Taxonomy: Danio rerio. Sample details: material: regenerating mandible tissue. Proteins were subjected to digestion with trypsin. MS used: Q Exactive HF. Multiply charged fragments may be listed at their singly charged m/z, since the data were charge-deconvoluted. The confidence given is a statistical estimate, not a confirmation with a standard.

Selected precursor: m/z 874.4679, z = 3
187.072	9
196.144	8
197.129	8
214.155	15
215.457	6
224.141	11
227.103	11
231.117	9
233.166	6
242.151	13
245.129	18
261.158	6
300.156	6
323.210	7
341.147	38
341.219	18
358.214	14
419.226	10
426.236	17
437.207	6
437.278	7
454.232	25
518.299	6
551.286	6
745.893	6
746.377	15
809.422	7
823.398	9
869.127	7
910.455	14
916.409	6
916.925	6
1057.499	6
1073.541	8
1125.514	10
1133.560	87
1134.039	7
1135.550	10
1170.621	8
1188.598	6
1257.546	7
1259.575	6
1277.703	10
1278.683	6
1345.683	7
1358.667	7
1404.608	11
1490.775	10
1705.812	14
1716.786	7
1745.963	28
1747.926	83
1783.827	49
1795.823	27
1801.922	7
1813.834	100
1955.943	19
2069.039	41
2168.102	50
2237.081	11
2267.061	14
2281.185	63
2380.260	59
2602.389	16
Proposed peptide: QLVIVITRPQDVGEYTYQVANSK - secure
Chemical formula: C117H189N31O37 | Share of listed intensity explained: 35% | Bonds covered: 12 of 22 | From protein: Titin isoform X1 (ttn.1, A0AC58GHJ4) | Position in protein: 2103-2125 | Residues whose order the peaks leave open: Q1-L2, T7-D11, G13-E14, Y17-Q18, A20-K23
Annotation: [(214.155, "a2"), (224.141, "b2-H2O"), (242.151, "b2"), (323.210, "b3-H2O"), (341.147, "PQD internal"), (341.219, "b3"), (419.226, "y4"), (437.278, "b4-NH3"), (518.299, "y5"), (809.422, "y7"), (910.455, "y8"), (1073.541, "y9"), (1259.575, "y11"), (1358.667, "y12"), (1955.943, "y17"), (2069.039, "y18"), (2168.102, "y19"), (2281.185, "y20"), (2380.260, "y21")]